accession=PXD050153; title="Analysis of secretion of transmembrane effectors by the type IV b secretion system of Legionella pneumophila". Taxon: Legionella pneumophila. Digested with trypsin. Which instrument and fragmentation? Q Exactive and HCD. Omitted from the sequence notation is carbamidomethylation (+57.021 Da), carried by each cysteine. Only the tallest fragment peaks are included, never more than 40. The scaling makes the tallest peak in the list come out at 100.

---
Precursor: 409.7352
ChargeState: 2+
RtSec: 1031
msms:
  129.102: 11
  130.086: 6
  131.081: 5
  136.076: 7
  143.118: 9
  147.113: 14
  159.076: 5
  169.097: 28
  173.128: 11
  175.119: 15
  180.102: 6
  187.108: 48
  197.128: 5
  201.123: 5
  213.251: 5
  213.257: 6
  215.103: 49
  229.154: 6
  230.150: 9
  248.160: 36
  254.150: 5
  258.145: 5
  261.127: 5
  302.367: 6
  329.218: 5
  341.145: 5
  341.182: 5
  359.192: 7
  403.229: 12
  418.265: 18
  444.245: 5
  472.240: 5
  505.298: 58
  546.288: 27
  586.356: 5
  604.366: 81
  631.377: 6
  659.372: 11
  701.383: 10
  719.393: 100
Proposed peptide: VDVSGLTK
Posterior probability: 0.99
Formula: C35H63N9O13 | Monoisotopic mass: 817.4545 Da | Bonds covered: 6 of 7 | Species: Legionella pneumophila | Observed mass: 817.456 Da
Explained peaks: 129.102 -> y1-H2O+, 130.086 -> y1-NH3+, 147.113 -> y1+, 187.108 -> a2+, 201.123 -> y4-NH3++, 215.103 -> b2+, 230.150 -> y2-H2O+, 248.160 -> y2+, 258.145 -> int. SGL, 359.192 -> int. SGLT, 418.265 -> y4+, 505.298 -> y5+, 586.356 -> y6-H2O+, 604.366 -> y6+, 701.383 -> y7-H2O+, 719.393 -> y7+